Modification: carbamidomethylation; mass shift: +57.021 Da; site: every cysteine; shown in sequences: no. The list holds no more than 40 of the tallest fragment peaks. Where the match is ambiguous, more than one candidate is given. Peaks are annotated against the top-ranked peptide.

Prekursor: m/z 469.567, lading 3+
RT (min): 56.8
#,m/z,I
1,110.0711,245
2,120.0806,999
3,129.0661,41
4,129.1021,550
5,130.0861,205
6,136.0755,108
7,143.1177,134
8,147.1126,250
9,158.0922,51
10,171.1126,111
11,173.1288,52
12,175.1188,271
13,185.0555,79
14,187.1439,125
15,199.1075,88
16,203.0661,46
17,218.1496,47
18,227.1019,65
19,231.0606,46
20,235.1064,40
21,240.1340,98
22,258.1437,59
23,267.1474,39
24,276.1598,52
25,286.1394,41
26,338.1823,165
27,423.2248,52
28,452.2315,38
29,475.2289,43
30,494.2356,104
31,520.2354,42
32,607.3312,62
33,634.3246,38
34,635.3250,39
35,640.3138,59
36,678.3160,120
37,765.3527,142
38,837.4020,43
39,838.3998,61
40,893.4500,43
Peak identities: 175.1188 (y1), 338.1823 (y2), 678.3160 (y5), 765.3527 (y6), 893.4500 (y7), 158.0922 (y1-NH3), 129.1021 (a2), 286.1394 (int. GLD), 136.0755 (immonium Y)
Match: VGLDEKSPQDYR (90%)
Elemental formula: C60H95N17O22; Theoretical neutral mass: 1405.6838 Da; Bond coverage: 5 of 11; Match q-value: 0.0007; Precursor neutral mass: 1405.679 Da

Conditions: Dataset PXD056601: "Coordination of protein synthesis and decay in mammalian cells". Origin (species): Mus musculus. Peptides were produced with trypsin as the protease. Instrument used: Orbitrap Exploris 480. Fragmentation used: HCD.